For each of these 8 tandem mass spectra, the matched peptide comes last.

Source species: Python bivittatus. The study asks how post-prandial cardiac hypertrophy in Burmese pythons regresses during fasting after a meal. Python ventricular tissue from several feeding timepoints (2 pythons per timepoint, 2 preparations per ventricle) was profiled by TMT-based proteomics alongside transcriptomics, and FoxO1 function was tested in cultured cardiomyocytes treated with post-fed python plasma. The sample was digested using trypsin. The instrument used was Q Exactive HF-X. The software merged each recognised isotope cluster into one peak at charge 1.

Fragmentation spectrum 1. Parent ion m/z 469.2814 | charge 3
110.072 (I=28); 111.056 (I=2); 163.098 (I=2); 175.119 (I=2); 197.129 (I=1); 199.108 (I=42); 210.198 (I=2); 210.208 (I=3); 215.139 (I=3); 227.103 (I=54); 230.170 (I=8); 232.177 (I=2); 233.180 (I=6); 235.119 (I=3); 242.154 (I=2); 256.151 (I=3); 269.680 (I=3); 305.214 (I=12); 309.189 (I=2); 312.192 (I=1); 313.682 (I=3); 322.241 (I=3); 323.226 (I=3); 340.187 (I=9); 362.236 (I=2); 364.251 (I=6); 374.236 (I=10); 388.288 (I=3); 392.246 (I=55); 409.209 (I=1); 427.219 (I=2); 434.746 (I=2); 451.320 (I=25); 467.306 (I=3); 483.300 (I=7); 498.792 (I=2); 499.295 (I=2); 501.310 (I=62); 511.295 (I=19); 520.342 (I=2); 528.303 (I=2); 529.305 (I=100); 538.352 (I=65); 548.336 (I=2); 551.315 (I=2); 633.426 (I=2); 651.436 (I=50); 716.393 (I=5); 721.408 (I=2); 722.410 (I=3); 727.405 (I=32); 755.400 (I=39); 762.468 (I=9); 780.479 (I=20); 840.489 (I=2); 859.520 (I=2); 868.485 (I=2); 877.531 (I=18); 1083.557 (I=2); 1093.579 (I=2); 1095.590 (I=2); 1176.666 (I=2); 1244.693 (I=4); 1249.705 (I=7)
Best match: (+304.21)-SHPELSK(+304.21) [0.99]
Peaks accounted for: 451.320: y1; 538.352: y2; 269.680: y2++; 651.436: y3; 780.479: y4; 877.531: y5; 392.246: b1; 529.305: b2; 313.682: b3++; 755.400: b4; 868.485: b5; 434.746: b5++; 520.342: y2-H2O; 633.426: y3-H2O; 762.468: y4-H2O; 859.520: y5-H2O; 498.792: y6-H2O++; 511.295: b2-H2O; 256.151: b2-H2O++; 364.251: a1; 501.310: a2; 727.405: a4; 840.489: a5; 199.108: internal PE-CO; 227.103: internal PE; 235.119: internal HP; 340.187: internal PEL; 427.219: internal PELS; 110.072: imm(H); 305.214: intact tag

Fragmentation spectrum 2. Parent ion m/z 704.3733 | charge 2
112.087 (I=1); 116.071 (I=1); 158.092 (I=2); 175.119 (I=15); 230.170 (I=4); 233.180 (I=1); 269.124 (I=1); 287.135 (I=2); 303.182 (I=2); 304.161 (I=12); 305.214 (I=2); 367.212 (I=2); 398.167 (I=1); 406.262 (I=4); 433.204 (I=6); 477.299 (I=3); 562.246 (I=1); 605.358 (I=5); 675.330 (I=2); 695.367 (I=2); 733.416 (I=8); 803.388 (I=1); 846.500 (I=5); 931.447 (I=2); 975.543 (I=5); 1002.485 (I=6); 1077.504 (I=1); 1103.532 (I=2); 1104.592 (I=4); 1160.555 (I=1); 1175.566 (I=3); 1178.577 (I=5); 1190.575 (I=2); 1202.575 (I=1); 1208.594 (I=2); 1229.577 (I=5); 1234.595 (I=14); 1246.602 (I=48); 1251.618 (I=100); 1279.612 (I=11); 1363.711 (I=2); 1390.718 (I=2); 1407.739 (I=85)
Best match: (+304.21)-TAQQLEEER [0.99]
Peaks accounted for: 175.119: y1; 304.161: y2; 433.204: y3; 562.246: y4; 675.330: y5; 803.388: y6; 931.447: y7; 1002.485: y8; 406.262: b1; 477.299: b2; 605.358: b3; 733.416: b4; 846.500: b5; 975.543: b6; 1104.592: b7; 158.092: y1-NH3; 287.135: y2-NH3; 695.367: parent-H2O++; 1407.739: parent; 112.087: imm(R-NH3); 305.214: intact tag

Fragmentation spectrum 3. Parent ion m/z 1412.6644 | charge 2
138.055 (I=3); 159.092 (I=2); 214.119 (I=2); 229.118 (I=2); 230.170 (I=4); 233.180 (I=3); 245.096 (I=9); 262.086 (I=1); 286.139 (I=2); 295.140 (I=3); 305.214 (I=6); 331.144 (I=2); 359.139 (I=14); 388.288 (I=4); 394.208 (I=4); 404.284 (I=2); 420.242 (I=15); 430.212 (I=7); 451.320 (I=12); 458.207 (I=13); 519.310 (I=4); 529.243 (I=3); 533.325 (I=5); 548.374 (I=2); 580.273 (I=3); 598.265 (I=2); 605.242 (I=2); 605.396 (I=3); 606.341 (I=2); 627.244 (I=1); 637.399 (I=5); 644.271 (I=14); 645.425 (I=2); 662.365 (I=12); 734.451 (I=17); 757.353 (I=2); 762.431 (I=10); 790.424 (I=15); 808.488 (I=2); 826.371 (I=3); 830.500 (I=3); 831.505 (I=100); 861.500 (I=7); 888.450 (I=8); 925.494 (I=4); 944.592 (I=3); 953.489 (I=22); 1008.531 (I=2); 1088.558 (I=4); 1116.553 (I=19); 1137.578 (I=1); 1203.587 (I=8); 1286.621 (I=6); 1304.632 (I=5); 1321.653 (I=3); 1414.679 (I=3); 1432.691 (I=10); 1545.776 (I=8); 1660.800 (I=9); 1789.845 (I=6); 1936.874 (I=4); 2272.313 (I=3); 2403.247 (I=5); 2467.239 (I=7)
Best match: (+304.21)-DIEQYYSTQIDEM(+15.99)PM(+15.99)NVADLI [0.99]
Peaks accounted for: 888.450: y8; 420.242: b1; 533.325: b2; 662.365: b3; 790.424: b4; 953.489: b5; 1116.553: b6; 1203.587: b7; 1304.632: b8; 1432.691: b9; 1545.776: b10; 1660.800: b11; 1789.845: b12; 1936.874: b13; 1286.621: b8-H2O; 1414.679: b9-H2O; 762.431: a4; 925.494: a5; 1088.558: a6; 286.139: internal VAD; 359.139: internal PM(+15.99)N; 458.207: internal PM(+15.99)NV; 529.243: internal PM(+15.99)NVA; 644.271: internal PM(+15.99)NVAD; 305.214: intact tag

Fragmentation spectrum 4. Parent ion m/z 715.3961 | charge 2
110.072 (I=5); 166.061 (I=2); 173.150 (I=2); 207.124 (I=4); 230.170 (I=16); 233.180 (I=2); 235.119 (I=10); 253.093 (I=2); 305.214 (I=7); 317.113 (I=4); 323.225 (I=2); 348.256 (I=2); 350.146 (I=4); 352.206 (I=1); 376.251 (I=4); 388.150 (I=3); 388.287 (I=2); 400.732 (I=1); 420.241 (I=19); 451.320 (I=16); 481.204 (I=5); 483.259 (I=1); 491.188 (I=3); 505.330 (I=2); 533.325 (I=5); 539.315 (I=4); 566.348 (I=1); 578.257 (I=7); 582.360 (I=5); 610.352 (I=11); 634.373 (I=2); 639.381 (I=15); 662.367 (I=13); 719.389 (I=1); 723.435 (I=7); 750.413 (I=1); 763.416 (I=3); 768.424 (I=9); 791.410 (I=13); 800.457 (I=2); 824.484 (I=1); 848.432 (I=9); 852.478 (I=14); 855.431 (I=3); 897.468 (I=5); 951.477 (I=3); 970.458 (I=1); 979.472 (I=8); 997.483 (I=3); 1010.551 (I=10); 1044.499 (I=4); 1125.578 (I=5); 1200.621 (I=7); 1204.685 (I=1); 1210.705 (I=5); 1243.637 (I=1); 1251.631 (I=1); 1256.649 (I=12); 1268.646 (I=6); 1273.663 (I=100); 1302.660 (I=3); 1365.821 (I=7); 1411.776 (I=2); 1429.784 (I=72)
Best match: (+304.21)-DLEEGMK(+304.21) [0.99]
Peaks accounted for: 451.320: y1; 582.360: y2; 639.381: y3; 768.424: y4; 897.468: y5; 1010.551: y6; 420.241: b1; 533.325: b2; 662.367: b3; 791.410: b4; 848.432: b5; 979.472: b6; 750.413: y4-H2O; 505.330: a2; 634.373: a3; 763.416: a4; 951.477: a6; 1429.784: parent; 305.214: intact tag

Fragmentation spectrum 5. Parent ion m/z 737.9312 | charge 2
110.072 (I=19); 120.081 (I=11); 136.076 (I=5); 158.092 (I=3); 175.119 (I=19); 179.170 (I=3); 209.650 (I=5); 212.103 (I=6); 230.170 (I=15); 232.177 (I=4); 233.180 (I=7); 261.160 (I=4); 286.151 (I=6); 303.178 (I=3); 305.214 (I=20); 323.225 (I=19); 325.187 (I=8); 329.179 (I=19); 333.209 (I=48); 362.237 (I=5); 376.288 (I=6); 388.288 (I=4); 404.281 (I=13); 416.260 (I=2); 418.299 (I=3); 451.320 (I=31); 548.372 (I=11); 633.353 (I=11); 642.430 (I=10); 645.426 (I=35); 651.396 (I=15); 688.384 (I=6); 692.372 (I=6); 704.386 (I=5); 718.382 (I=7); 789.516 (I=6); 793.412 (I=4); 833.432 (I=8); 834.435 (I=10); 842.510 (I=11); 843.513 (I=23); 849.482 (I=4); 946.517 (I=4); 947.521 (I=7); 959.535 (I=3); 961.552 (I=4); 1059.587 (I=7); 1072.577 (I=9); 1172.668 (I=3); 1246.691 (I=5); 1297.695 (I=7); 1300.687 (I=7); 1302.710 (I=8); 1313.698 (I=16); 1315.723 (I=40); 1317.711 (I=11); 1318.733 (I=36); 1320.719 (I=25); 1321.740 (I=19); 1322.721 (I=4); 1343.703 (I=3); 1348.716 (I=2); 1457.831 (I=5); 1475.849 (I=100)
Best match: (+304.21)-VNDAELLLQR [0.90]
Peaks accounted for: 175.119: y1; 303.178: y2; 416.260: y3; 642.430: y5; 842.510: y7; 404.281: b1; 633.353: b3; 704.386: b4; 833.432: b5; 946.517: b6; 158.092: y1-NH3; 286.151: y2-NH3; 376.288: a1; 305.214: intact tag

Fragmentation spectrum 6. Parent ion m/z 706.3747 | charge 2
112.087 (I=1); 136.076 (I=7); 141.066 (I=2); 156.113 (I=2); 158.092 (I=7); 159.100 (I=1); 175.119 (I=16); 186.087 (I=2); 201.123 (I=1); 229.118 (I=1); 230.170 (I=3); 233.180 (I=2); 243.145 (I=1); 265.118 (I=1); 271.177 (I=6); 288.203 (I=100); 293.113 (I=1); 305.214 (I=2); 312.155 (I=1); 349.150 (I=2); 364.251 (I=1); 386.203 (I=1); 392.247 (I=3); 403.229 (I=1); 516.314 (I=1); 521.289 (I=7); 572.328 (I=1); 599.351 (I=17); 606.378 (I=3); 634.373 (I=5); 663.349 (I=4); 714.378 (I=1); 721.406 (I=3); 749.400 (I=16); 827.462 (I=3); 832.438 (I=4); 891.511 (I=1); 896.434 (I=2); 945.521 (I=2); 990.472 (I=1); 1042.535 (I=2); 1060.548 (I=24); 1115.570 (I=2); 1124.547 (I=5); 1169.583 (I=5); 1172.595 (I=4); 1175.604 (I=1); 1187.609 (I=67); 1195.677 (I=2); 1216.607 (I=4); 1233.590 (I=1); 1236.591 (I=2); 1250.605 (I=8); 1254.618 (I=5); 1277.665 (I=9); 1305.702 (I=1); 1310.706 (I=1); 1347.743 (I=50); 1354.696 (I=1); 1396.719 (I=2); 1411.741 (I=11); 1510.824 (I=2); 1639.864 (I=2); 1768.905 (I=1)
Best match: (+304.21)-SEIDM(+15.99)LDIR [0.99]
Peaks accounted for: 175.119: y1; 288.203: y2; 403.229: y3; 516.314: y4; 663.349: y5; 392.247: b1; 521.289: b2; 634.373: b3; 749.400: b4; 896.434: b5; 1124.547: b7; 158.092: y1-NH3; 271.177: y2-NH3; 386.203: y3-NH3; 599.351: y5-CH4SO; 714.378: y6-CH4SO; 827.462: y7-CH4SO; 832.438: b5-CH4SO; 945.521: b6-CH4SO; 1060.548: b7-CH4SO; 364.251: a1; 606.378: a3; 721.406: a4; 1411.741: parent; 112.087: imm(R-NH3); 305.214: intact tag

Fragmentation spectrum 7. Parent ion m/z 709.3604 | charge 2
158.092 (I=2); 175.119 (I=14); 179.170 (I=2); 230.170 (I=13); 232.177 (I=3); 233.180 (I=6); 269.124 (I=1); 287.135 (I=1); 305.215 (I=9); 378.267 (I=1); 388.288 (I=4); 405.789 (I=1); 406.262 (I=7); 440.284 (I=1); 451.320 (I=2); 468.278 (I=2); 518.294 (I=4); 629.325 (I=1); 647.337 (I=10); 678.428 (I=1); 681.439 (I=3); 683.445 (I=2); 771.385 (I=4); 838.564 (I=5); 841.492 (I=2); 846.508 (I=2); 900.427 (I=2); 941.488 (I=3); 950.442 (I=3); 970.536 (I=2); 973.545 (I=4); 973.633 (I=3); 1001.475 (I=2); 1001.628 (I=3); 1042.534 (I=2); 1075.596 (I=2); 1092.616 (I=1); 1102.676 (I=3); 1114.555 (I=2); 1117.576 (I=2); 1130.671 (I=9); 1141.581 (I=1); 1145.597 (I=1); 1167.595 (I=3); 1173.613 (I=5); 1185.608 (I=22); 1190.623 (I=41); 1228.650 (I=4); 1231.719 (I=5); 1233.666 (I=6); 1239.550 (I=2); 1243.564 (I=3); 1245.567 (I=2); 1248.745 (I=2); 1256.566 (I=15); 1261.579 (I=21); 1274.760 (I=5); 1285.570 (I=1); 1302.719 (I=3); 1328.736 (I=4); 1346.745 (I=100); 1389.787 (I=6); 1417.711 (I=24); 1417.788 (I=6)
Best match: (+304.21)-YTSDETLER [0.90]
Peaks accounted for: 175.119: y1; 518.294: y4; 647.337: y5; 950.442: y8; 468.278: b1; 771.385: b4; 900.427: b5; 1001.475: b6; 1114.555: b7; 158.092: y1-NH3; 287.135: y2-NH3; 629.325: y5-H2O; 440.284: a1; 1417.711: parent; 305.215: intact tag

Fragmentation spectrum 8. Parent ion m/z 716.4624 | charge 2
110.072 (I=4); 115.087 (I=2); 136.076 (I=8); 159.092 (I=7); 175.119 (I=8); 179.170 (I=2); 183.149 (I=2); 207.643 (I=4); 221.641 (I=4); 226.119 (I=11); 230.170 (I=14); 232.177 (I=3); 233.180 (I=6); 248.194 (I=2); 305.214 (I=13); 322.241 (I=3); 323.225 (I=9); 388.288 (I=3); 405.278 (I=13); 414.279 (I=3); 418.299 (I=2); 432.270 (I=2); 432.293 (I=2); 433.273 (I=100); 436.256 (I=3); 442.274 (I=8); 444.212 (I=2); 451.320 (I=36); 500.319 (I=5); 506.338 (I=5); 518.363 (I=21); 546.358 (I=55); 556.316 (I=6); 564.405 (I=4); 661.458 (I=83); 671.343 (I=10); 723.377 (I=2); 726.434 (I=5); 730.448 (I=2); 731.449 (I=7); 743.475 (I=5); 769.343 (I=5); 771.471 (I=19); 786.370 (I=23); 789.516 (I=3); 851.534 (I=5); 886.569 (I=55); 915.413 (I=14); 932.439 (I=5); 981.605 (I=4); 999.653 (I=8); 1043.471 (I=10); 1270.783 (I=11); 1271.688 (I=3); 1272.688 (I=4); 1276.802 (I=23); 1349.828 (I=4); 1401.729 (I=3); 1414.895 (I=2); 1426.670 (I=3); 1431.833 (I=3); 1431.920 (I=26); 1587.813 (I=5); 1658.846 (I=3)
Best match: (+304.21)-QIPQPIK(+304.21) [0.99]
Peaks accounted for: 451.320: y1; 564.405: y2; 661.458: y3; 789.516: y4; 886.569: y5; 999.653: y6; 433.273: b1; 546.358: b2; 771.471: b4; 981.605: b6; 405.278: a1; 518.363: a2; 743.475: a4; 1431.920: parent; 226.119: internal PQ; 436.256: internal IPQP; 305.214: intact tag